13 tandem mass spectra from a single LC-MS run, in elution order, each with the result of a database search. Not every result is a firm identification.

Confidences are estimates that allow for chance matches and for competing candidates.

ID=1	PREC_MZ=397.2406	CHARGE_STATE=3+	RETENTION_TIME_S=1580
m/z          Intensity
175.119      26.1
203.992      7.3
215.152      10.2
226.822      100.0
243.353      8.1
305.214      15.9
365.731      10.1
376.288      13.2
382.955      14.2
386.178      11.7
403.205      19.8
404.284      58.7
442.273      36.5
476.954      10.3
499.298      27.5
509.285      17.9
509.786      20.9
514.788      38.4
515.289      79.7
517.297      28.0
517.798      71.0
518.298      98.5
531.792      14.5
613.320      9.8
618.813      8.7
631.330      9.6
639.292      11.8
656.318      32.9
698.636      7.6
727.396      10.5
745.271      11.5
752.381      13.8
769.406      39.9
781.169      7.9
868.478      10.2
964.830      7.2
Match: none found

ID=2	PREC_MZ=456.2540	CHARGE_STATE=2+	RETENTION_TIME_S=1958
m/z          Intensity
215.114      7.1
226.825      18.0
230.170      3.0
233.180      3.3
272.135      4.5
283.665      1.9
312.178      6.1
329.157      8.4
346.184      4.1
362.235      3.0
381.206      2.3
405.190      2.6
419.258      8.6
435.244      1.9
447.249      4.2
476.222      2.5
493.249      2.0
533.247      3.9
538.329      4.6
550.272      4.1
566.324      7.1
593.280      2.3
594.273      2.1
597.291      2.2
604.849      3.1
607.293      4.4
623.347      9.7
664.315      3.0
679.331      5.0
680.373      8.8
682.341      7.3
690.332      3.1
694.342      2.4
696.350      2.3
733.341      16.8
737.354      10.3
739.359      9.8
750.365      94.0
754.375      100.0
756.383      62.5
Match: [+304.2071]-GGFGGGR, probable
Modifications: a TMTpro tag on the N-terminus
Labelled peaks: 215.114 (y2-NH3); 272.135 (y3-NH3); 329.157 (y4-NH3); 346.184 (y4); 362.235 (b1); 419.258 (b2); 447.249 (precursor-H2O^2); 476.222 (y5-NH3); 493.249 (y5); 533.247 (y6-NH3); 538.329 (a3); 550.272 (y6); 566.324 (b3); 623.347 (b4); 680.373 (b5)

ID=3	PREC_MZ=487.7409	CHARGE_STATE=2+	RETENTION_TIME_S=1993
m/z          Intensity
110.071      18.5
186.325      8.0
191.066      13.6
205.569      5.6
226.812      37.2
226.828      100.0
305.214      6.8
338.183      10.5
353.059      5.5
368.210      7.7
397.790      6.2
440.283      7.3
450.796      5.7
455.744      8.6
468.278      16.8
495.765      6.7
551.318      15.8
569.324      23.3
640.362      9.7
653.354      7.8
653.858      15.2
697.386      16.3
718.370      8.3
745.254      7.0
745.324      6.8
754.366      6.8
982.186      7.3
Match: none found

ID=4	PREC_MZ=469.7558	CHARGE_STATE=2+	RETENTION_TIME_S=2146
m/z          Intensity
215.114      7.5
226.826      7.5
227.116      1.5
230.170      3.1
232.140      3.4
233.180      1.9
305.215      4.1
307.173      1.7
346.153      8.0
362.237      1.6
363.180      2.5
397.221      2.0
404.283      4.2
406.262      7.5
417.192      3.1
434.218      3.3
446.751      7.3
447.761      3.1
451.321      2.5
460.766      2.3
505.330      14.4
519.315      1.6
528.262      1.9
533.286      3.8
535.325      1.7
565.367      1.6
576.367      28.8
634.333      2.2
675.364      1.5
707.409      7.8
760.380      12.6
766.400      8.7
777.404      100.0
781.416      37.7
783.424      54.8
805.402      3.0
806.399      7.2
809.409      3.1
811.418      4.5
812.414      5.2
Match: not identified

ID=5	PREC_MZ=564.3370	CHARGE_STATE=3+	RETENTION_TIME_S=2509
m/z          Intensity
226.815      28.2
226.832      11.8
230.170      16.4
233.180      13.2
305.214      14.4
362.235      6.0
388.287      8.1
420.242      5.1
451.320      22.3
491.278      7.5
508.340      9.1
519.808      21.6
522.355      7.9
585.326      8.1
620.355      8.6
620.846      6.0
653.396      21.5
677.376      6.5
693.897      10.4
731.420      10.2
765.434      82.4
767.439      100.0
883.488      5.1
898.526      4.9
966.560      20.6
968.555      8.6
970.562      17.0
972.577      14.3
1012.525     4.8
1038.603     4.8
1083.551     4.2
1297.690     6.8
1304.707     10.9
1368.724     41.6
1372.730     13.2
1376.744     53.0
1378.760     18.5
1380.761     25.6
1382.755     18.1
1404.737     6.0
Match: [+304.2071]-GEK[+304.2071]DMAK[+304.2071], likely
Labelled peaks: 305.214 (intact tag); 362.235 (b1); 451.320 (y1); 491.278 (b2); 519.808 (b4^2); 522.355 (y2); 585.326 (b5^2); 620.846 (b6^2); 653.396 (y3); 1038.603 (b4)

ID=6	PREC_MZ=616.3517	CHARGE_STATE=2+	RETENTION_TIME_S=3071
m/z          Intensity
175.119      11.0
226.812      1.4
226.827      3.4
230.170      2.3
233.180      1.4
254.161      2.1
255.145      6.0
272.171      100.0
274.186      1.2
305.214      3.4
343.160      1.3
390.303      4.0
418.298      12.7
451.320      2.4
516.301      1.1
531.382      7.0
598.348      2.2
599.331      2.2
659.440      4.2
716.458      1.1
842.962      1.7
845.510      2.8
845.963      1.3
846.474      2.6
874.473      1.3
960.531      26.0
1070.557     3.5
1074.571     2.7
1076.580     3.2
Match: [+304.2071]-LLQGEDPR, probable
Modifications: a TMTpro tag on the N-terminus
Labelled peaks: 175.119 (y1); 254.161 (y2-H2O); 255.145 (y2-NH3); 272.171 (y2); 305.214 (intact tag); 390.303 (a1); 418.298 (b1); 531.382 (b2); 659.440 (b3); 716.458 (b4); 845.510 (b5); 960.531 (b6)

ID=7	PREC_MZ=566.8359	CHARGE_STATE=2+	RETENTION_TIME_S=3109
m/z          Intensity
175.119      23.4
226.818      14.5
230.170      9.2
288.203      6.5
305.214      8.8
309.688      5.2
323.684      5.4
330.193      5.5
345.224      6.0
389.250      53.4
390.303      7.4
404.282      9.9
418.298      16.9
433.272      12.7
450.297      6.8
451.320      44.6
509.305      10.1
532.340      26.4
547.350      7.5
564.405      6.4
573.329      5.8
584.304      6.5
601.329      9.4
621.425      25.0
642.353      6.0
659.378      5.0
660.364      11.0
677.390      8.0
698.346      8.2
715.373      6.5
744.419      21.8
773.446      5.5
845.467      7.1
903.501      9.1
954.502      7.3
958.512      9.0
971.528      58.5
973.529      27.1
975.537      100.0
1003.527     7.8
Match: [+304.2071]-INPDTLR, likely
Labelled peaks: 175.119 (y1); 288.203 (y2); 305.214 (intact tag); 389.250 (y3); 390.303 (a1); 418.298 (b1); 532.340 (b2); 584.304 (y5-NH3); 601.329 (y5); 698.346 (y6-NH3); 715.373 (y6); 744.419 (b4); 845.467 (b5)

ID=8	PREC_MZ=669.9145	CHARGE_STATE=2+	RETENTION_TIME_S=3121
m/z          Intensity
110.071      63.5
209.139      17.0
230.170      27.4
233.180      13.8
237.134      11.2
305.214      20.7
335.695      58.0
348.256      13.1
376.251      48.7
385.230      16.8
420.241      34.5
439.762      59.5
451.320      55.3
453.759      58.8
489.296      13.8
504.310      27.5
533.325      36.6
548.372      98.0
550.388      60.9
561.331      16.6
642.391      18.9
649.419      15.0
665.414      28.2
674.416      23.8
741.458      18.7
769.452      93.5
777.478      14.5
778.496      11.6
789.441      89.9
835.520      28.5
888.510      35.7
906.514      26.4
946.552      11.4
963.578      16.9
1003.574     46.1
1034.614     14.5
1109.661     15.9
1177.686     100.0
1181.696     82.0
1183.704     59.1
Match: [+304.2071]-AQGLDVK[+304.2071], probable
Modifications: a TMTpro tag on the N-terminus and a TMTpro tag on K7
Labelled peaks: 305.214 (intact tag); 348.256 (a1); 376.251 (b1); 451.320 (y1); 504.310 (b2); 550.388 (y2); 561.331 (b3); 665.414 (y3); 674.416 (b4); 778.496 (y4); 789.441 (b5); 835.520 (y5); 888.510 (b6); 946.552 (y6-NH3); 963.578 (y6)
Probably mixed in: [+304.2071]-DIHVHVPEGATPK[+304.2071] (3+), giving 533.325 (b2); 548.372 (y2); 649.419 (y3); 769.452 (b4); 777.478 (y5); 906.514 (b5); 1003.574 (y7)

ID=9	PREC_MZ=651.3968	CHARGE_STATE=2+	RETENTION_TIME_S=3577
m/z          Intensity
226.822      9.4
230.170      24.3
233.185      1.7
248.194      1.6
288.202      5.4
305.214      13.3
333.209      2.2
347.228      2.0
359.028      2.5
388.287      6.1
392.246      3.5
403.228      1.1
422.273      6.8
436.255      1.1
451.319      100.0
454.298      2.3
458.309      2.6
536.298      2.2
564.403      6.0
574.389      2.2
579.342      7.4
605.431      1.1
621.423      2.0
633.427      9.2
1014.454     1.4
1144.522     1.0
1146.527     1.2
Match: not identified

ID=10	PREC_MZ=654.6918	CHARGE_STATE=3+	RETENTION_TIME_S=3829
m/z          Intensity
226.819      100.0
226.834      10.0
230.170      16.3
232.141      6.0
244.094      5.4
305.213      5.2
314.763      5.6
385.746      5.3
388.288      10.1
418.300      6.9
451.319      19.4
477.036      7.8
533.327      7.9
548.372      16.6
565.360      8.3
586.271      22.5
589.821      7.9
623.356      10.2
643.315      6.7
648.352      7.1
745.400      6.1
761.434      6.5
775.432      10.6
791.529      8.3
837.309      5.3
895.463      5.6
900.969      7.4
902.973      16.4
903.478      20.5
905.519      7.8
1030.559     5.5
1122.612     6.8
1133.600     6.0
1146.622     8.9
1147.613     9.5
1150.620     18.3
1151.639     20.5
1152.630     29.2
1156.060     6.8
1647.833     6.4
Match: none found

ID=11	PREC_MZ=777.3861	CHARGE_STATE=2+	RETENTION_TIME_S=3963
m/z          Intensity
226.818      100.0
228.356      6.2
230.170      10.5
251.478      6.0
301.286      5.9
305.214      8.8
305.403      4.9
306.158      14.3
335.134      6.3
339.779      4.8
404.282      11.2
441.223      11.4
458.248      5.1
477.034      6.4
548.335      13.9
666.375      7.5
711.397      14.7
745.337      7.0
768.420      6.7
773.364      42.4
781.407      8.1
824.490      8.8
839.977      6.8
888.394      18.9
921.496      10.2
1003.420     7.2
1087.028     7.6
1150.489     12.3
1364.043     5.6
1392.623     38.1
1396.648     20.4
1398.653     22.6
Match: [+304.2071]-VFDDGNGSPWR, probable
Modifications: a TMTpro tag on the N-terminus
Labelled peaks: 305.214 (intact tag); 404.282 (b1); 441.223 (y3-NH3); 458.248 (y3); 666.375 (b3); 773.364 (y7); 781.407 (b4); 888.394 (y8); 1003.420 (y9); 1150.489 (y10)

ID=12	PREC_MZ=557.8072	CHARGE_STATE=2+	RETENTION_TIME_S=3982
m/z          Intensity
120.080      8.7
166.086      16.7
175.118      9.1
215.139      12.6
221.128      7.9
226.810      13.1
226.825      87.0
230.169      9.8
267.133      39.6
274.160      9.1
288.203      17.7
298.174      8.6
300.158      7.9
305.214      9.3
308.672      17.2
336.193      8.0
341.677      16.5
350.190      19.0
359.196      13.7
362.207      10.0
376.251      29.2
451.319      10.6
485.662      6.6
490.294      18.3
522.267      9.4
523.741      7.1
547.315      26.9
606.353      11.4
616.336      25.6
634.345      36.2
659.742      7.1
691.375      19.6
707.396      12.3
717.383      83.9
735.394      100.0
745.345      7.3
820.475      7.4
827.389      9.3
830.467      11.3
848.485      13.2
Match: [+304.2071]-ANGSTLTF, confident
Modifications: a TMTpro tag on the N-terminus
Labelled peaks: 120.080 (imm(F)); 166.086 (y1); 215.139 (int TL); 267.133 (y2); 305.214 (intact tag); 362.207 (y3-H2O); 376.251 (b1); 490.294 (b2); 547.315 (b3); 606.353 (a4); 616.336 (b4-H2O); 634.345 (b4); 707.396 (a5); 717.383 (b5-H2O); 735.394 (b5); 830.467 (b6-H2O); 848.485 (b6)

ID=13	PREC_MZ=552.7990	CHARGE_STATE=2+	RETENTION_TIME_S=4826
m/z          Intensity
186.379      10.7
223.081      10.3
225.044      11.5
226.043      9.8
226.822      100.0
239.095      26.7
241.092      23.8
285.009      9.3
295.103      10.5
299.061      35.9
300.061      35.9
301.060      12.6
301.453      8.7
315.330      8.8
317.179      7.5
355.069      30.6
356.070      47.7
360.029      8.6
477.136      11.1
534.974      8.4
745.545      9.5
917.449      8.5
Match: no reliable match

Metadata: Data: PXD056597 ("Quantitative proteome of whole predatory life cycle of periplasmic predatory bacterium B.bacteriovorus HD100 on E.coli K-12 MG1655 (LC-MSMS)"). Species of origin: Bdellovibrio bacteriovorus HD100. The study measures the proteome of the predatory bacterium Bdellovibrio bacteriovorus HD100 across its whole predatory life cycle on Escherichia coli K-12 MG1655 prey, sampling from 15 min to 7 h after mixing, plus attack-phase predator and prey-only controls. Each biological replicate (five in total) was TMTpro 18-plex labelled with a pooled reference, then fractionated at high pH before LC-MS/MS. The sample: strain: HD100 and K-12 MG1655; material: cell pellet; genotype: wild type; medium: Ca/HEPES buffer. The digesting enzyme was trypsin. The mass spectrometer used for acquisition was Orbitrap Fusion Lumos.